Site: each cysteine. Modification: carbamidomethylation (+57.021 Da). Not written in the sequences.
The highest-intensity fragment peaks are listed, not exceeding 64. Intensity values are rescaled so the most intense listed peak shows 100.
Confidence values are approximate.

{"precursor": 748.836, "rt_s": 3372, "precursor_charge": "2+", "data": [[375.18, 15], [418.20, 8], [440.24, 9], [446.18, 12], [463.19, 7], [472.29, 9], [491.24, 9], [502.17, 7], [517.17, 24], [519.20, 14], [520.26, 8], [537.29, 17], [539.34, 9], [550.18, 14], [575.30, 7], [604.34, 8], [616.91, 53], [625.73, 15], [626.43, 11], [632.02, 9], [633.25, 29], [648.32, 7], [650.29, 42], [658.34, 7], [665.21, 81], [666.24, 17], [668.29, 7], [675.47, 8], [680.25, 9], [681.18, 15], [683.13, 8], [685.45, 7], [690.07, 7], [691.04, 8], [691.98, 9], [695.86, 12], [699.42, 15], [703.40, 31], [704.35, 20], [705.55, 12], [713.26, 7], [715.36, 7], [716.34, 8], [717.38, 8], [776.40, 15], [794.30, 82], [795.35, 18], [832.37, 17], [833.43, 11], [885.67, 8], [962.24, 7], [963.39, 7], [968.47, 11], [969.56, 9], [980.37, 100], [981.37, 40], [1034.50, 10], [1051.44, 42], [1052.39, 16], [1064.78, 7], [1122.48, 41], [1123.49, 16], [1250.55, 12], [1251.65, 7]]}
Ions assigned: y4 = 463.19; y5 +S = 550.18; y6 +N(deam) = 665.21; y7 +E = 794.30; y8 +W = 980.37; y9 +A = 1051.44; y10 +A = 1122.48; y11 +Q = 1250.55; y11(2+) = 625.73; y12(2+) +F = 699.42; b3 +VFQ = 375.18; b4 +A = 446.18; b5 +A = 517.17; b6 +W = 703.40; b7 +E = 832.37; b9 +N(deam)S = 1034.50; y6-17 = 648.32; y8-18 = 962.24; y11-18(2+) = 616.91; b6-18 = 685.45; a4 = 418.20; y6 iso1 = 666.24; y7 iso1 = 795.35; b7 iso1 = 833.43; y8 iso1 = 981.37; y9 iso1 = 1052.39; y10 iso1 = 1123.49; y11 iso1 = 1251.65
Peptide matches:
- VFQAAWEN(deam)SNSDK (0.98)
Modifications: deamidation on N8
Intensity explained: 65%
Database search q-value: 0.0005
From protein: Membrane protein P80 (mhp363, Q600U1)
Location: 126-138
Precursor neutral mass: 1495.657 Da

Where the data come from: The study covers Mesomycoplasma hyopneumoniae 232 and Mycoplasma feriruminatoris. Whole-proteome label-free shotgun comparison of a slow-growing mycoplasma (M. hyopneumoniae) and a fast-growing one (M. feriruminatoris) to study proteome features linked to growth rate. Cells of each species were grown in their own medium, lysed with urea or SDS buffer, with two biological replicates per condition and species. The sample: strain: 232; material: cells; medium: Hayflick medium without glucose with 0.5% sodium pyruvate; time: 48 h growth. Proteolysis: trypsin. The instrument in this experiment was LTQ Orbitrap Velos; ions were fragmented by CID. Fragment tolerance: 0.5 m/z.